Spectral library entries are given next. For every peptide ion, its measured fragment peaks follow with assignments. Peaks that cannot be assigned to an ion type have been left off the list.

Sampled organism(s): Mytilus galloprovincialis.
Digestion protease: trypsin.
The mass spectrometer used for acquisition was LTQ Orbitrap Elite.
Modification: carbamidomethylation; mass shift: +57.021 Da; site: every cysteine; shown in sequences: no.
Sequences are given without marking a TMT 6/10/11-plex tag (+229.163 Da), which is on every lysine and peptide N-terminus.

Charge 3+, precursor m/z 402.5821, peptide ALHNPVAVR
  175.119[18] y1
  230.170[56] intact tag
  268.166[9] int(PVA)
  273.213[8] a1
  301.208[47] b1
  345.225[15] y3
  386.297[19] a2
  414.292[100] b2
  444.293[16] y4
  523.357[11] a3
  541.346[45] y5
  551.351[18] b3
Posterior probability: 0.99

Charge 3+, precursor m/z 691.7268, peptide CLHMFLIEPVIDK
  104.053[14] Imm-M
  110.071[21] Imm-H
  120.081[22] Imm-F
  169.133[17] int(PV-CO)
  197.128[10] int(PV)
  199.107[4] int(EP-CO)
  209.092[3] int(EP-H2O)
  227.103[3] int(EP)
  230.170[46] intact tag
  233.165[3] int(FL-CO)
  243.134[3] int(IE)
  251.122[5] int(MF-CO)
  261.158[4] int(FL)
  279.116[3] int(MF)
  376.276[50] y1
  390.200[14] b1
  475.289[5] a2
  491.302[34] y2
  503.284[43] b2
  604.386[53] y3
  612.349[15] a3
  640.343[100] b3
  703.455[24] y4
  743.386[3] a4
  771.384[38] b4
  800.507[69] y5
  890.454[4] a5
  911.541[6] y6-H2O
  918.453[28] b5
  929.547[11] y6
  1003.537[6] a6
  1031.541[9] b6
  1042.630[3] y7
Posterior probability: 0.99

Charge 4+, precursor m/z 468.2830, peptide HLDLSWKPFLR
  110.071[5] Imm-H
  120.081[4] Imm-F
  158.092[4] y1-NH3
  159.092[32] Imm-W
  175.119[26] y1
  201.123[6] int(LS)
  217.134[12] int(PF-CO)
  229.119[4] int(LD)
  230.170[92] intact tag
  245.129[11] int(PF)
  271.177[7] y2-NH3
  339.234[19] a1
  358.214[4] int(PFL)
  367.230[100] b1
  418.247[5] y3-NH3
  435.272[13] y3
  452.320[3] a2
  480.314[12] b2
  515.298[15] y4-NH3
  532.325[62] y4
  544.345[4] int(WK)
  595.341[79] b3
  602.387[6] int(KPF)
  631.377[13] int(SWK)
  708.425[6] b4
  744.460[4] int(LSWK)
  767.461[4] a5
  777.447[7] b5-H2O
  795.457[11] b5
  872.555[3] y5-NH3
  889.580[3] y5
  1162.686[4] y7
Posterior probability: 0.99

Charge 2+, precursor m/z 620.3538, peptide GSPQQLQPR
  101.071[18] Imm-Q
  158.093[8] y1-NH3
  175.119[12] y1
  230.171[65] intact tag
  255.145[32] y2-NH3
  272.172[21] y2
  287.192[16] b1
  346.229[15] a2
  354.177[22] int(PQQ)
  374.224[41] b2
  467.260[10] int(PQQL)
  513.316[17] y4
  571.339[12] a4
  595.323[7] int(PQQLQ)
  599.336[53] b4
  641.375[7] y5
  699.398[17] a5
  727.395[100] b5
  769.433[10] y6
  812.487[22] a6
  840.474[21] b6
  866.483[43] y7
  953.513[9] y8
  968.534[19] b7
Posterior probability: 0.99

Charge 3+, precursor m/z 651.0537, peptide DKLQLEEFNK
  102.055[5] Imm-E
  120.081[19] Imm-F
  230.170[100] intact tag
  345.197[16] b1
  376.276[21] y1
  473.290[5] y2-NH3
  490.319[21] y2
  520.329[6] b5-NH3^2
  637.388[25] y3
  702.453[7] b2
  748.415[6] y4-H2O
  766.430[21] y4
  815.534[7] b3
  895.470[22] y5
  943.601[22] b4
  1008.552[13] y6
  1136.614[9] y7
  1185.717[14] b6
  1249.695[5] y8
  1314.775[5] b7
Posterior probability: 0.99